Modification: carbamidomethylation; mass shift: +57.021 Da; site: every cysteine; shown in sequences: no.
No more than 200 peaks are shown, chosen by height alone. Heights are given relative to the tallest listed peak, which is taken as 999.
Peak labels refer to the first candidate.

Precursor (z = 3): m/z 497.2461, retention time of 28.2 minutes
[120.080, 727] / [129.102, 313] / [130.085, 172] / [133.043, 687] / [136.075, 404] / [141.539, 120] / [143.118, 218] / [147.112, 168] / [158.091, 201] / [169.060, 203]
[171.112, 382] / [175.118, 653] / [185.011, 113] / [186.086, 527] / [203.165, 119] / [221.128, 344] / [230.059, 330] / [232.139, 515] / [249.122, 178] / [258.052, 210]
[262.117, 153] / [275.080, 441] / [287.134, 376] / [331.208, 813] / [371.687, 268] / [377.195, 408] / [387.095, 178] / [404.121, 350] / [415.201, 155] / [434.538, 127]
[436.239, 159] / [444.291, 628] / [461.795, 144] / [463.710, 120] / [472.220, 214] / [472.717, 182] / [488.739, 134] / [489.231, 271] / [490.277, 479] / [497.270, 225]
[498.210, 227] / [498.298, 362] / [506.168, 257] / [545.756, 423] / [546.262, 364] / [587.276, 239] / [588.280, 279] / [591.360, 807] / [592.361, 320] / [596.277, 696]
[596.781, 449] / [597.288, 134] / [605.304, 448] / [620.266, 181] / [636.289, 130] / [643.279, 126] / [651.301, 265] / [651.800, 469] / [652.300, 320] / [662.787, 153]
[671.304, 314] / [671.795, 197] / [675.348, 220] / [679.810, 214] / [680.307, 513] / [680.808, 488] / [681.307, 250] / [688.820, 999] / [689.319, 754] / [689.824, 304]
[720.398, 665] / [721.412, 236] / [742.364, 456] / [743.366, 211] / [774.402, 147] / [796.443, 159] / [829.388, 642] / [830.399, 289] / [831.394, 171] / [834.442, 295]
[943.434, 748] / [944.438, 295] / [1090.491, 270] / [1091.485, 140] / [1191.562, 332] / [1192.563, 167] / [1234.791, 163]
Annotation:
120.080 F immonium
143.118 a2
158.091 y1-NH3
171.112 b2
175.118 y1
186.086 internal-GQ
221.128 internal-TF-CO
249.122 internal-TF
262.117 internal-FN
287.134 internal-GQT
371.687 y6(2+)
377.195 y3
415.201 y7(2+)
463.710 y8-NH3(2+)
472.220 y8(2+)
490.277 y4
545.756 y9(2+)
546.262 y9(2+) isotope
587.276 y10-H2O(2+)
588.280 y5-NH3
596.277 y10(2+)
596.781 y10(2+) isotope
597.288 y10(2+) 2nd isotope
605.304 y5
651.301 y11-H2O(2+)
651.800 y11-NH3(2+)
652.300 y11-NH3(2+) isotope
679.810 y12-H2O(2+)
680.307 y12-NH3(2+)
680.808 y12-NH3(2+) isotope
681.307 y12-NH3(2+) 2nd isotope
688.820 y12(2+)
689.319 y12(2+) isotope
689.824 y12(2+) 2nd isotope
742.364 y6
743.366 y6 isotope
829.388 y7
943.434 y8
944.438 y8 isotope
1090.491 y9
1091.485 y9 isotope
1191.562 y10
1192.563 y10 isotope
Candidates, best first:
1. IGQTFNSHDIAMR	firm
Modified residues: none; Elemental formula: C63H100N20O20S; Calculated monoisotopic mass: 1488.7143 Da; Precursor error: +1.4 ppm; Matched intensity: 57%; Bond coverage: 11 of 12; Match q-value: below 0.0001; Protein match: UDP-Glucose Glycoprotein glucosylTransferase (uggt-1, Q9GPA0); Protein positions: 478-490; Organism: Caenorhabditis elegans

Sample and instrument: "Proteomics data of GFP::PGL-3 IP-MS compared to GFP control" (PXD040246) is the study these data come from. The sample was sourced from Caenorhabditis elegans. Experimental condition: material: embryos; treatment: heat stress (26 °C); extract: GFP-Trap immunoprecipitation. The digesting enzyme was trypsin. Mass spectrometer: Orbitrap Exploris 480. Fragmentation method: HCD.